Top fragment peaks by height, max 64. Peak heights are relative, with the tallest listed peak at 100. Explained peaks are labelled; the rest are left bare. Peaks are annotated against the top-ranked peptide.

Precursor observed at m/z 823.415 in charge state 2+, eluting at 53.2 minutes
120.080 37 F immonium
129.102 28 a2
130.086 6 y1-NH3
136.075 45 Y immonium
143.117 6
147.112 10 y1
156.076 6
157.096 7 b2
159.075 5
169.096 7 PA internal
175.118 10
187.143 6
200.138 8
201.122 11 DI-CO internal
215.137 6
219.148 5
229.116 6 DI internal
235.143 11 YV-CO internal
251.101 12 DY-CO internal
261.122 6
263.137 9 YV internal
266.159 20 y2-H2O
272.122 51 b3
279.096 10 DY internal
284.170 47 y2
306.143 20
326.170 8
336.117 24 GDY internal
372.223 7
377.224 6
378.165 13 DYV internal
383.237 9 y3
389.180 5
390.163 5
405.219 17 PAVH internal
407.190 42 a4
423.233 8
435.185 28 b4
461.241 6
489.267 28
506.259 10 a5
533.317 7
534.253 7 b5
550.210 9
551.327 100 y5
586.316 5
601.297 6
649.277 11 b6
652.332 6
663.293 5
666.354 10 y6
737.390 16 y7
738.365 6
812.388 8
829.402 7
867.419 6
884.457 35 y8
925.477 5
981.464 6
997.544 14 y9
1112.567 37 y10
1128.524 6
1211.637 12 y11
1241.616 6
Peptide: VGDYVDIFADPAVHK (0.99)
Mods: none; Chemical formula: C76H112N18O23; Matched intensity: 75%; Cleavages seen: 12 of 14; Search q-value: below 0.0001

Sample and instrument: Organism of origin: Phaeodactylum tricornutum. Conditions of this sample: material: cells. Cleaved with trypsin. The spectra were recorded on Q Exactive Plus.